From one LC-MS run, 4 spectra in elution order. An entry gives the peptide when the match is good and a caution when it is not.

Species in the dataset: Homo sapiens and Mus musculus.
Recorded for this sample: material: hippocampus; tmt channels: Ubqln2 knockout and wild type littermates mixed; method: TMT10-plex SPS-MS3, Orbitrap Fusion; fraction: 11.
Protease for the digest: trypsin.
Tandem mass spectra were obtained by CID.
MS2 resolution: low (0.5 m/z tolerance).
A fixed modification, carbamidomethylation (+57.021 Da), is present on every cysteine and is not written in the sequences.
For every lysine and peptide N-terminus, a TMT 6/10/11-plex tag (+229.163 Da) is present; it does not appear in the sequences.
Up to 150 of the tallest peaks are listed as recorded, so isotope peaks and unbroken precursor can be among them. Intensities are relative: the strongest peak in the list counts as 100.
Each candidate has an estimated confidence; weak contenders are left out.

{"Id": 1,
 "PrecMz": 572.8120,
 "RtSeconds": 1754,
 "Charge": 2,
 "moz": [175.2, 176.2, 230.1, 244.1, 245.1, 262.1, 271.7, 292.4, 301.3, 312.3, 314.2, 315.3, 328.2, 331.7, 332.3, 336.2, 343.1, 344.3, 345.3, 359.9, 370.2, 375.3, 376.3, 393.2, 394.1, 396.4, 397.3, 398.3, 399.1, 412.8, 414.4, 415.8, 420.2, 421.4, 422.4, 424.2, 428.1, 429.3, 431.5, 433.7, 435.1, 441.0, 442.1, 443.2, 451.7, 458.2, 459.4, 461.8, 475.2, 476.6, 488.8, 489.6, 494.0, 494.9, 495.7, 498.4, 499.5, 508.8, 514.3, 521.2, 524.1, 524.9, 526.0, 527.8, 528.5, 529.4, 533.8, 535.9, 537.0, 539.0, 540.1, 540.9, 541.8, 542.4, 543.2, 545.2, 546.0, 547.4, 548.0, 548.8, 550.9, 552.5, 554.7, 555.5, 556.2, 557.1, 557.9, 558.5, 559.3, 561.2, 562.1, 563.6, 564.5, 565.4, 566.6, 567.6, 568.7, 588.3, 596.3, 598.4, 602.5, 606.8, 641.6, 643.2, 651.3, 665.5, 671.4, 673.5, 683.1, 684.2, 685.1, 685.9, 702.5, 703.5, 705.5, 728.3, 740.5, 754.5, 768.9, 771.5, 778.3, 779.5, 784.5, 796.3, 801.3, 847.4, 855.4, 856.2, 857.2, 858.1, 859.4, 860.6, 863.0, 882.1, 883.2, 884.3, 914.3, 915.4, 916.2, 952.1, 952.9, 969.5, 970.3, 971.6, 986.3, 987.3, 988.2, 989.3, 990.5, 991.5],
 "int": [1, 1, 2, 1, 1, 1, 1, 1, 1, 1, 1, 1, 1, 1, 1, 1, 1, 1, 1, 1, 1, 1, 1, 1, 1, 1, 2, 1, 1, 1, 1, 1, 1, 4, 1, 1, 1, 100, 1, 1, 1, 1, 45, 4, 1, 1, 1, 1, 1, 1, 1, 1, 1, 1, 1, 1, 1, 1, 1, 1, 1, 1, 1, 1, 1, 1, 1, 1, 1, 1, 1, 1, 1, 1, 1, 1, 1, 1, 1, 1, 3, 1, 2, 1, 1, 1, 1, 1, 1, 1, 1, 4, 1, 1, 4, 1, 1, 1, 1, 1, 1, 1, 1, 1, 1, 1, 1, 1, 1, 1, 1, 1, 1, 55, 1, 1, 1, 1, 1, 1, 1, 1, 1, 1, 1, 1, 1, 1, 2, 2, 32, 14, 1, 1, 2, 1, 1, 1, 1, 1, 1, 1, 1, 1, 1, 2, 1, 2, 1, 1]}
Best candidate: PDPGSLSSR
ID confidence: weak, 60%
Other possibilities: none found
Labelled peaks:
442.1: b2
443.2: b2 iso1
563.6: p-H2O^2+
703.5: y7

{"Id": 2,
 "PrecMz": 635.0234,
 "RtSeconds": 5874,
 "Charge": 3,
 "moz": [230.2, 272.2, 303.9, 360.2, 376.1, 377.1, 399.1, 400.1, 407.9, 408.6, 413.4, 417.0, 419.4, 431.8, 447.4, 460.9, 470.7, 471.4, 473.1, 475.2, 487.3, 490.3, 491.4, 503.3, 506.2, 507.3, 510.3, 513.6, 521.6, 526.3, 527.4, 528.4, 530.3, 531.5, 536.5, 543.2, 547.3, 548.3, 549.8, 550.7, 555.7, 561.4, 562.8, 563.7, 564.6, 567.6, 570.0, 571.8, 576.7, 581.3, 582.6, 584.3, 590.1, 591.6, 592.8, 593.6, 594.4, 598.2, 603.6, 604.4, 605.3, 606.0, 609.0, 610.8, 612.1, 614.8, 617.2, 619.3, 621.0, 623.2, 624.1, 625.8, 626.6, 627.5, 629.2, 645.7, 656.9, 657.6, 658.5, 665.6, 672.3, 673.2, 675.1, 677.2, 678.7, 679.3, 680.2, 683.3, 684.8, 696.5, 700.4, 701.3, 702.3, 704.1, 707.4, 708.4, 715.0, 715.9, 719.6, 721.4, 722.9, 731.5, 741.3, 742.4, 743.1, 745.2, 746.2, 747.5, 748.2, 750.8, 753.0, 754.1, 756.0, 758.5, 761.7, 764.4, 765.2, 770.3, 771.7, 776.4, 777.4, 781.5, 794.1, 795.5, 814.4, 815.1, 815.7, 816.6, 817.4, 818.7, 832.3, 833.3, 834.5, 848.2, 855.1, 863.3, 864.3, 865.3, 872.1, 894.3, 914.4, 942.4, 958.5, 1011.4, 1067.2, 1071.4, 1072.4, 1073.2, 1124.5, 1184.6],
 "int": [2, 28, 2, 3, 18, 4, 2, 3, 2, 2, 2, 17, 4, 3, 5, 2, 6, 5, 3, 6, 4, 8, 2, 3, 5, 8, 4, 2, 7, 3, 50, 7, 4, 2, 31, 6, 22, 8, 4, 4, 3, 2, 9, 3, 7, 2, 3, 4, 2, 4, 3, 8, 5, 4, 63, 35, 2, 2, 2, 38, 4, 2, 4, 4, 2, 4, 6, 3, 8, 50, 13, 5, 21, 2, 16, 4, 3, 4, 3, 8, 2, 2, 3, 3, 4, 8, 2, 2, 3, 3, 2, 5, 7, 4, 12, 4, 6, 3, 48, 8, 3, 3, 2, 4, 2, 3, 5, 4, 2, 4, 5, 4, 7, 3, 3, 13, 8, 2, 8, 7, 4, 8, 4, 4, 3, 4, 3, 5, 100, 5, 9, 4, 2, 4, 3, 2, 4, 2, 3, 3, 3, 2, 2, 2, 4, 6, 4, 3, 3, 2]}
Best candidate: DVVAQESLLDGGNK
ID confidence: very strong, 99%
Other possibilities: none found
Chemical formula: C76[13C]8H141N19[15N]2O28
Species: Mus musculus
Residues whose order the peaks leave open: D1-V3, A4-Q5, E6-S7
Labelled peaks:
272.2: b3^2+
376.1: y1
377.1: y1 iso1
417.0: y6^2+
490.3: y2
491.4: y2 iso1
527.4: b8-H2O^2+
536.5: b8^2+
543.2: b3
547.3: y3
548.3: y3 iso1
592.8: b9^2+
604.4: y4
605.3: y4 iso1
629.2: p-H2O^3+
679.3: b11^2+
707.4: b12^2+
719.6: y5
721.4: y12-H2O^2+
742.4: b5
764.4: b13^2+
832.3: y6
833.3: y6 iso1
958.5: b7
1184.6: b9

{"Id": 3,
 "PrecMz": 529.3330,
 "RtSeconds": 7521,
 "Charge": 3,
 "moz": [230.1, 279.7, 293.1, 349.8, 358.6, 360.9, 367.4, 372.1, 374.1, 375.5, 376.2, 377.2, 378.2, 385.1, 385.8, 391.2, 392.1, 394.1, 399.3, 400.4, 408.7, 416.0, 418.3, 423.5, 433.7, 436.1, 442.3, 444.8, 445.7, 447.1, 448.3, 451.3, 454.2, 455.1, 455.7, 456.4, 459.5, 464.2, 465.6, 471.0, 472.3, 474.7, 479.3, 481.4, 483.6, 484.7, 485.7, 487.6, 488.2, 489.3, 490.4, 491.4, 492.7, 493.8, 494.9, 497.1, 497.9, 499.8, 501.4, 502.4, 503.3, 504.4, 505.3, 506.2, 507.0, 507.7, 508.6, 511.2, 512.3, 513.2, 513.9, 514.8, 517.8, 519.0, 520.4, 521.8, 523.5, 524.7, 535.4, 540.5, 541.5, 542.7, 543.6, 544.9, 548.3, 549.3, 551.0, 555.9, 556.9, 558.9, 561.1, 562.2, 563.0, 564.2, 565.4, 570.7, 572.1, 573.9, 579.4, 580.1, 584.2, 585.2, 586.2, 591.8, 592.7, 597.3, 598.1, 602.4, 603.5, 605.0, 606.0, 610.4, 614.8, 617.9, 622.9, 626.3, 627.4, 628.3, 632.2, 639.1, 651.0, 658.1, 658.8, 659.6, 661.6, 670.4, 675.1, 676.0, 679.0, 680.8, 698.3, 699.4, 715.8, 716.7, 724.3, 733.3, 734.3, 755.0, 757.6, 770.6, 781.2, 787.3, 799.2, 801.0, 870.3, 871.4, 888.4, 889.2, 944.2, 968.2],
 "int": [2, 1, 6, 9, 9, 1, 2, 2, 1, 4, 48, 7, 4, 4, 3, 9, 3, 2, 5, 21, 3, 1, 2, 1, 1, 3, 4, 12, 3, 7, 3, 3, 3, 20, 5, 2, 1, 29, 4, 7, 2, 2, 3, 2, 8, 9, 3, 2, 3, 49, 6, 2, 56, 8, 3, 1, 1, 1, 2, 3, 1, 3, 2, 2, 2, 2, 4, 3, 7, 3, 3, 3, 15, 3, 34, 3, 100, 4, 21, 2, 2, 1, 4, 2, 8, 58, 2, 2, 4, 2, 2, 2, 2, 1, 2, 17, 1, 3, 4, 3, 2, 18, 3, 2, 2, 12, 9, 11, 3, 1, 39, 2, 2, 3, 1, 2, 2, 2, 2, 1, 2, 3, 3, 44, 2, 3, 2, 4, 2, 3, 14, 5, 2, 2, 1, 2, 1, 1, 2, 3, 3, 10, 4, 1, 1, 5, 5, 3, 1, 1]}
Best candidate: AFHITQGLLK
ID confidence: very strong, 99%
Other possibilities: none found
Chemical formula: C69[13C]8H126N16[15N]2O17
Species: Mus musculus
Residues whose order the peaks leave open: A1-F2
Labelled peaks:
349.8: b4^2+
376.2: y1
377.2: y1 iso1
391.2: b5-H2O^2+
400.4: b5^2+
444.8: y6^2+
448.3: b2
464.2: b6^2+
489.3: y2
490.4: y2 iso1
492.7: b7^2+
523.5: p-H2O^3+
549.3: b8^2+
585.2: b3
586.2: b3 iso1
597.3: b9-NH3^2+ or b9-H2O^2+
602.4: y3
603.5: y3 iso1
606.0: b9^2+
659.6: y4
698.3: b4
699.4: b4 iso1
787.3: y5

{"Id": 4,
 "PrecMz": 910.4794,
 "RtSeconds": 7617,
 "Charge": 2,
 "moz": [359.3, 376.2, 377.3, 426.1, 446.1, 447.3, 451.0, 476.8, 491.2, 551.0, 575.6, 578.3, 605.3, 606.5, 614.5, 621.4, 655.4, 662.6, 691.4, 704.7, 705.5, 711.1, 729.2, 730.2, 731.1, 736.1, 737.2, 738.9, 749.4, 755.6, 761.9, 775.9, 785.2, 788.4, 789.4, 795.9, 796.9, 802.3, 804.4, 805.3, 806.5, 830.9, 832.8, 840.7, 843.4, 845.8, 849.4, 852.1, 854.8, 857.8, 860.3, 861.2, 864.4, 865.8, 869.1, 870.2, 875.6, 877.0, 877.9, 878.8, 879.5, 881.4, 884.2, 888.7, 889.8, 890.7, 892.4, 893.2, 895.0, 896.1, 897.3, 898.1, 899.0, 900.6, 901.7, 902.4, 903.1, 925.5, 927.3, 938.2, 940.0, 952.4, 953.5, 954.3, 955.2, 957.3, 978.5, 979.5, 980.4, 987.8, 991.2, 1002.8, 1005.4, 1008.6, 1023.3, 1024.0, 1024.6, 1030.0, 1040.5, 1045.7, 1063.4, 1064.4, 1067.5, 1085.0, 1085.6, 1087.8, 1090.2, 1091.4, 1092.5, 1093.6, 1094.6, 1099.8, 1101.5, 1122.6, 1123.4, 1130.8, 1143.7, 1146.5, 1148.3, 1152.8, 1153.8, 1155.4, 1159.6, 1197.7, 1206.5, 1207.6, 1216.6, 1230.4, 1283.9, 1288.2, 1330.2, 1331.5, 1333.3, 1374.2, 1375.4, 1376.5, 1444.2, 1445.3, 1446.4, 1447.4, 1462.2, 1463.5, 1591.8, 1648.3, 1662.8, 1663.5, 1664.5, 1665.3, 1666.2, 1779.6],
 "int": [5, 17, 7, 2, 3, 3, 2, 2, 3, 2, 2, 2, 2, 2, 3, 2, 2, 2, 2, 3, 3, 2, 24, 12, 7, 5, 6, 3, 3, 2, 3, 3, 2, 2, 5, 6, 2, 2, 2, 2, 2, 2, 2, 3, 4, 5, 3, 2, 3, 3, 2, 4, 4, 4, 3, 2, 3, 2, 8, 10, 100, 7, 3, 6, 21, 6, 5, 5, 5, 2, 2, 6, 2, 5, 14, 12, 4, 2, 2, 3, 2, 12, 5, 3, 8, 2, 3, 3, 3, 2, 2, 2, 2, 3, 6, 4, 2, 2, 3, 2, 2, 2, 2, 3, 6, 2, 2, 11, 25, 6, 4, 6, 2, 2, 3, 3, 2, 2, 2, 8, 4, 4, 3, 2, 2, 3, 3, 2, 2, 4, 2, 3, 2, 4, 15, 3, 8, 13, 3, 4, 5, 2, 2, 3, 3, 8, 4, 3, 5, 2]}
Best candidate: ESPADLLEMNDK
ID confidence: strong, 90%
Other possibilities: none found
Chemical formula: C72[13C]8H132N16[15N]2O27S
Species: Mus musculus
Residues whose order the peaks leave open: E1-S2, P3-D5
Labelled peaks:
376.2: y1
446.1: b2
491.2: y2
605.3: y3
711.1: b5-H2O
729.2: b5
730.2: b5 iso1
736.1: y4
902.4: p-NH3^2+
955.2: b7
1091.4: y7